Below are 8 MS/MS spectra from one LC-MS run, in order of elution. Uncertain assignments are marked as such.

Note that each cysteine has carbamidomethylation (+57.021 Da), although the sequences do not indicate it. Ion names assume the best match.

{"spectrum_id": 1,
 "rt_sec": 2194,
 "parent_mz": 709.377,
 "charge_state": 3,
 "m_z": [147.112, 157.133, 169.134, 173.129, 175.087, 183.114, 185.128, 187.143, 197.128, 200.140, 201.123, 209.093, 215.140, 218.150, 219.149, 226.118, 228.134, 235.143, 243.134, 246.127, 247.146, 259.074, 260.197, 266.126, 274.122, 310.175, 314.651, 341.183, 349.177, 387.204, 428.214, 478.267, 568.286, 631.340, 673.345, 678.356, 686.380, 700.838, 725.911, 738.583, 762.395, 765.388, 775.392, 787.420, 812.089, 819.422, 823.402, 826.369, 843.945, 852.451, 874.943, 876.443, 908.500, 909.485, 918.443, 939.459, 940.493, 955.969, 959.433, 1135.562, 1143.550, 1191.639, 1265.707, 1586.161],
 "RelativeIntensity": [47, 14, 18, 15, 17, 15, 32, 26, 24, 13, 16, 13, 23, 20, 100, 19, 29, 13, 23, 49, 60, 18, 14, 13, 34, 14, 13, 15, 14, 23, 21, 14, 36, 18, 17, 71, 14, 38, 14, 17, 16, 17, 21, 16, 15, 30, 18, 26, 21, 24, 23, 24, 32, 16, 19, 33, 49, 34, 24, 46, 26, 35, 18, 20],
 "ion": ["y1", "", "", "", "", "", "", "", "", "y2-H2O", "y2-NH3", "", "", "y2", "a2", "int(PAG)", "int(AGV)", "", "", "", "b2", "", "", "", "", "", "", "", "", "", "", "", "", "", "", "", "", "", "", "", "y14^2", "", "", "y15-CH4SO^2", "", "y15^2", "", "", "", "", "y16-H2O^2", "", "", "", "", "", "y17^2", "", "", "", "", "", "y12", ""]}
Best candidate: FVIENEQ(+0.98)GLHM(+15.99)RPAGVLAK
Conf.: less likely, 35%
Other contenders: FVIEN(+0.98)EQGLHM(+15.99)RPAGVLAK (less likely, 25%); other (about even, 40%)
Positional isomers that this scan does not fully resolve.

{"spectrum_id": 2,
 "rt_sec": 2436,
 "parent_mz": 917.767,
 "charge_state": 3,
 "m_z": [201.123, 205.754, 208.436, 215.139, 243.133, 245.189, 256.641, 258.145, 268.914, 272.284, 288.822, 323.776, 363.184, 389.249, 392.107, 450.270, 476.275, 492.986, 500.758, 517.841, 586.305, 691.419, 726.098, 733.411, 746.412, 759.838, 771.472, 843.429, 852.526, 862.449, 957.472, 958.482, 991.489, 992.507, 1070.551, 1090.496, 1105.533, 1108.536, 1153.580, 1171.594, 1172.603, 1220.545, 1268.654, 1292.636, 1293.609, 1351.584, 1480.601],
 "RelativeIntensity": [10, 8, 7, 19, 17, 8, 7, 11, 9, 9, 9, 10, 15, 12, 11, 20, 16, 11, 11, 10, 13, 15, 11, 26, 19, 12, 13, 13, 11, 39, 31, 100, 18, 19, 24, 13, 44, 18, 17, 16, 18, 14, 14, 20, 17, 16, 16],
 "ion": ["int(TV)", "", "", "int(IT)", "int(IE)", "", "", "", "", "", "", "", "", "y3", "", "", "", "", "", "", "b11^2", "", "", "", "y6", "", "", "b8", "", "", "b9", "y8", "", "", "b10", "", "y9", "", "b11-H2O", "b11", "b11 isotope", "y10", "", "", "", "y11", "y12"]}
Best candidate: KITEADGQNITVEMDM(+15.99)PDDIEITR selected as M+1
Conf.: highly likely, 90%
PTMs: oxidation on M16 | Explained intensity: 49% | Protein: Electron transfer flavoprotein small subunit (ANACAC_01351, B0MCQ9) | Location: 170-193 | Order not shown by the fragments: K1-Q8, P17-D18, D19-E21, I22-R24

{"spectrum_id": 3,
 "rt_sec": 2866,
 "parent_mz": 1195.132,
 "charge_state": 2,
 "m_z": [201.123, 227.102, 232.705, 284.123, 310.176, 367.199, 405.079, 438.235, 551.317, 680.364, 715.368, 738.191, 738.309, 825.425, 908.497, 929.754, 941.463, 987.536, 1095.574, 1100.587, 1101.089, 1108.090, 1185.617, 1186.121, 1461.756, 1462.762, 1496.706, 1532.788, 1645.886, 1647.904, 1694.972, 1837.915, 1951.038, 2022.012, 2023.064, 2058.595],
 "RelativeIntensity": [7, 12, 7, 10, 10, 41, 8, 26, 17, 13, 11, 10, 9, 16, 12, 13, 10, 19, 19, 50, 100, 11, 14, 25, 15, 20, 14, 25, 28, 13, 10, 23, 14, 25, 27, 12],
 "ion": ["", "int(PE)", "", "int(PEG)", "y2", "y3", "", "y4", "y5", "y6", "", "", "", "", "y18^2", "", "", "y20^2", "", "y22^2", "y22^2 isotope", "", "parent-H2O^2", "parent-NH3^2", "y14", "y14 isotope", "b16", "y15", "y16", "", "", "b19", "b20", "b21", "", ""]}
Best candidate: TSPEGTGIIAGGPSRDVLELAGYK selected as M+1
Conf.: almost certain, 99%
PTMs: none | Explained intensity: 74% | Protein: Small ribosomal subunit protein uS5 (rpsE, B0MGV4) | Location: 101-124 | Order not shown by the fragments: T1-S2, P3-E4, G5-T6, G7-I8, G11-D16, V17-L18, Y23-K24

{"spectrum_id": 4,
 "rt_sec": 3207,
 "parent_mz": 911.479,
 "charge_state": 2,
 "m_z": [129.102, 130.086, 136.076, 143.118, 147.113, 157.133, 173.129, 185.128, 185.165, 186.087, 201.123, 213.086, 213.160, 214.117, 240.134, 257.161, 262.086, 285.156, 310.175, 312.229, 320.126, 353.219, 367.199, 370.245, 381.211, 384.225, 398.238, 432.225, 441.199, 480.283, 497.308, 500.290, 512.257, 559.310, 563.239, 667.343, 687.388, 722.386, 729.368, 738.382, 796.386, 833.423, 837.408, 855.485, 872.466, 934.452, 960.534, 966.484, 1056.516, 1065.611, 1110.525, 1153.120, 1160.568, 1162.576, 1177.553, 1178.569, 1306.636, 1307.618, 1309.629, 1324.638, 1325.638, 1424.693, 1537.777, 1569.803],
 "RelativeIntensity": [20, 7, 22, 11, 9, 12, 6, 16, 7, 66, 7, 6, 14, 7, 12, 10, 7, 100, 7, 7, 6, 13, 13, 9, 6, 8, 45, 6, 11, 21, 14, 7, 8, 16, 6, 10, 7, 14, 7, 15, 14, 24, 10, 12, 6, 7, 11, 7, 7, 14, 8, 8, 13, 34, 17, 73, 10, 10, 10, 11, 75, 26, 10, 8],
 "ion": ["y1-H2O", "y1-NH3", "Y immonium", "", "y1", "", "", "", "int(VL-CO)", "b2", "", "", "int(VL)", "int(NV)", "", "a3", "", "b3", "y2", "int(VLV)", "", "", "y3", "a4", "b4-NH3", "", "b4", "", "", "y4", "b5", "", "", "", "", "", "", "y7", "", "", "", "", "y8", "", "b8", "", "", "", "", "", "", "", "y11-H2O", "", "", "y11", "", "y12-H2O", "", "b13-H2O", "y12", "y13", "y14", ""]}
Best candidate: ANVLVFP(+15.99)DLDAGNIGYK
Conf.: about even, 50%
Other contenders: other (about even, 50%)

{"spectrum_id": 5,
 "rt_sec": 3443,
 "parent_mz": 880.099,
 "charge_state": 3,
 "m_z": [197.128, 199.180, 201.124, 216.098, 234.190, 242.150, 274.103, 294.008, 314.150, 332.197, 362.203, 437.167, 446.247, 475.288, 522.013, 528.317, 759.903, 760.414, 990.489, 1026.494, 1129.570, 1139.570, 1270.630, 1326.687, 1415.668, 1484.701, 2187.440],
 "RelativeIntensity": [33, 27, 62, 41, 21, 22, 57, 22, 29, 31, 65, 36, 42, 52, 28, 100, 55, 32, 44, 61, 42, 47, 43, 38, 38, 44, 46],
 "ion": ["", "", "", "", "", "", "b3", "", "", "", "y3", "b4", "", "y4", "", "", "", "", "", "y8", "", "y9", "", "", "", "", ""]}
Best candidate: TGDYIALTGNM(+15.99)SGSLLCEYVLSQK selected as M+2
Conf.: highly likely, 90%
PTMs: oxidation on M11 | Explained intensity: 28% | Protein: Phosphoglucomutase (ANACAC_02851, B0MH89) | Location: 318-341 | Order not shown by the fragments: T1-D3, I5-L15, C17-V20, S22-K24

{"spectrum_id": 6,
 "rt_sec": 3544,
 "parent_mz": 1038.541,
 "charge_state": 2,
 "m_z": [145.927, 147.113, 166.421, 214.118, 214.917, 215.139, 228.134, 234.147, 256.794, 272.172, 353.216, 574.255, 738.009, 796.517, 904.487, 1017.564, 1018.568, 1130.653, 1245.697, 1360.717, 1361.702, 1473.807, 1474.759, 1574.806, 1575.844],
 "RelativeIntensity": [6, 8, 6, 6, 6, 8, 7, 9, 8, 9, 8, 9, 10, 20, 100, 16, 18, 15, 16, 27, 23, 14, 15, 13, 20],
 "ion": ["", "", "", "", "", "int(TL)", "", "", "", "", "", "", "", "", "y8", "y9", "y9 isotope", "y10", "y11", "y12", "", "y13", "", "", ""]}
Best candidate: LSNGETLDDLLPEAYAVVR selected as M+1
Conf.: highly likely, 85%
Other contenders: other (less likely, 15%)
PTMs: none | Explained intensity: 54% | Protein: Protein translocase subunit SecA (secA, B0MH00) | Location: 52-70 | Order not shown by the fragments: L1-T6, P12-R19

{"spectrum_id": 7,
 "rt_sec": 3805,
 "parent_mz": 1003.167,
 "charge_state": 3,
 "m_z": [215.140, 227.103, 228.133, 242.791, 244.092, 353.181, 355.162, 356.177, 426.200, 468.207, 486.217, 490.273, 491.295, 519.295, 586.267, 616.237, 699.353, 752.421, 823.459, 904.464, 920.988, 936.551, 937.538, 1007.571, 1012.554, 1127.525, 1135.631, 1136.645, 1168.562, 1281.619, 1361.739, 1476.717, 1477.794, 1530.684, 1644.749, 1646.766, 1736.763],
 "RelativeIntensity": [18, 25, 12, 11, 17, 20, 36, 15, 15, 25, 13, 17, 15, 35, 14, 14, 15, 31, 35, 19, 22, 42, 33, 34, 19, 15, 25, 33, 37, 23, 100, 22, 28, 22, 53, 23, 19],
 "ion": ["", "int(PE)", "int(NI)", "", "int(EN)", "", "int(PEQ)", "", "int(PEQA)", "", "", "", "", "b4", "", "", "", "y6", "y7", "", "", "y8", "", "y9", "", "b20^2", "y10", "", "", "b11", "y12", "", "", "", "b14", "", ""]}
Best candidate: KYNIPTASYENFTDPEQALAYLETVK selected as M+2
Conf.: highly likely, 90%
PTMs: none | Explained intensity: 52% | Protein: Phosphoribosylamine--glycine ligase (purD, B0MGP7) | Location: 112-137 | Order not shown by the fragments: K1-I4, P5-N11, F12-D14, P15-E16, Y21-K26

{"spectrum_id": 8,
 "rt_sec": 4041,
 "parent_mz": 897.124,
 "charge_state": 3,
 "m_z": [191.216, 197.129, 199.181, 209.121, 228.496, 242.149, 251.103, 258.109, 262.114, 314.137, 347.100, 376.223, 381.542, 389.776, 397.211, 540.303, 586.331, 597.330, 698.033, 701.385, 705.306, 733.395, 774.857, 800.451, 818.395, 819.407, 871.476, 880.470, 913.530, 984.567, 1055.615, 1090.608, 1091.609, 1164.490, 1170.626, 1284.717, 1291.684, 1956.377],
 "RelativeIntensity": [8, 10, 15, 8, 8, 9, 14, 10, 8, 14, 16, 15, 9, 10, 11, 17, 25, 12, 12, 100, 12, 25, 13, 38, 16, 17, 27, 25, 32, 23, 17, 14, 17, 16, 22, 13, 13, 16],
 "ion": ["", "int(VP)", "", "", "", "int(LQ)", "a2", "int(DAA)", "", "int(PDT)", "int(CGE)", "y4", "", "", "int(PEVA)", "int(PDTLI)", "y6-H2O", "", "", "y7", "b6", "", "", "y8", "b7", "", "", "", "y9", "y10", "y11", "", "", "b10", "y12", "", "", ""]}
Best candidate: DYPDTLICGELQLDAAIVPEVAASK selected as M+1
Conf.: highly likely, 90%
PTMs: only the fixed ones | Explained intensity: 61% | Protein: Phosphate acetyltransferase (pta, B0M9X1) | Location: 233-257 | Order not shown by the fragments: D1-L6, C8-E10, L11-L13, P19-V21, A22-K25

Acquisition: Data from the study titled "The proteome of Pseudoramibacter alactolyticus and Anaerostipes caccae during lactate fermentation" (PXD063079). The study covers Anaerostipes caccae and Pseudoramibacter alactolyticus. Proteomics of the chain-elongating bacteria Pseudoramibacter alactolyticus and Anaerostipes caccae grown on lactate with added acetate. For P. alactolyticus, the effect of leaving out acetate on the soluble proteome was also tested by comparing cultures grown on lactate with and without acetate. The sample: material: cells; time: mid-exponential phase. Protease used: trypsin. Fragmentation: HCD; instrument: Q Exactive.